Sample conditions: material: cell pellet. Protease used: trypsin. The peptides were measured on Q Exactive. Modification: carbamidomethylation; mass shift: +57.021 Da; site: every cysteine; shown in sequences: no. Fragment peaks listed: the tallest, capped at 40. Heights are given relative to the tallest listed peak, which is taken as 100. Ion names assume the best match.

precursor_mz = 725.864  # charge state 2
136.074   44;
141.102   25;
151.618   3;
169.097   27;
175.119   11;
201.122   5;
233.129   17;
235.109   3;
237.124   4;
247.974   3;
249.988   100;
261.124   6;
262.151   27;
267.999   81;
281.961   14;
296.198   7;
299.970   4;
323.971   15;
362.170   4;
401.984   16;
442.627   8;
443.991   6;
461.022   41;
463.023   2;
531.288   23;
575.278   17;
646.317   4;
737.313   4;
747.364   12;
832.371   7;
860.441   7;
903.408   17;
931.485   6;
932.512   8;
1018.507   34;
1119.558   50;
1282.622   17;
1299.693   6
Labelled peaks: 175.12 y1 +R, 531.29 y4 +ENI, 646.32 y5 +D, 747.36 y6 +T, 860.44 y7 +L, 931.49 y8 +A, 1018.51 y9 +S, 1119.56 y10 +T, 1282.62 y11 +Y, 169.10 b2 +AP, 141.10 a2, 362.17 int PYT, 136.07 Y immonium
Potential peptides:
1. APYTSALTDENIR (0.99)
Modifications: none
Formula: C62H99N17O23
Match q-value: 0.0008
Precursor neutral mass: 1449.713 Da
Order not shown by the fragments: A1-P2, E10-I12